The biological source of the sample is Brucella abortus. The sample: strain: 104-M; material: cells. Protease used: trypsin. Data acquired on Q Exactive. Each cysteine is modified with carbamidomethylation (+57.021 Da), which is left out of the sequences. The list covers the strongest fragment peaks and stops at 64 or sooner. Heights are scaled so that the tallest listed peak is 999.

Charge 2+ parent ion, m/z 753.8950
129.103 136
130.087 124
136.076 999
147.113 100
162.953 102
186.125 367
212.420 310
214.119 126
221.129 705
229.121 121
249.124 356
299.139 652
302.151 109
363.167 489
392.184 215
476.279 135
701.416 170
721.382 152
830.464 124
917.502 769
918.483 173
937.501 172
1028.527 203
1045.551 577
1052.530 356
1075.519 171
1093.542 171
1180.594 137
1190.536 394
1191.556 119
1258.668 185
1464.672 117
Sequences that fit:
* TFNVQSEGVVEAVK	very strong
Mods: none
Monoisotopic mass: 1505.7726 Da
Precursor error: +1.9 ppm
Intensity explained: 50%
Bond coverage: 7 of 13
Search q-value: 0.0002
Protein match: Alcohol dehydrogenase, zinc-containing (BruAb2_0800, Q577J1)
Peak annotations:
129.103	y1-H2O
130.087	y1-NH3
147.113	y1
186.125	int NV-CO
214.119	int NV
221.129	a2
229.121	int VE
249.124	b2
363.167	b3
701.416	y7
830.464	y8
917.502	y9
1028.527	y10-NH3
1045.551	y10
1258.668	y12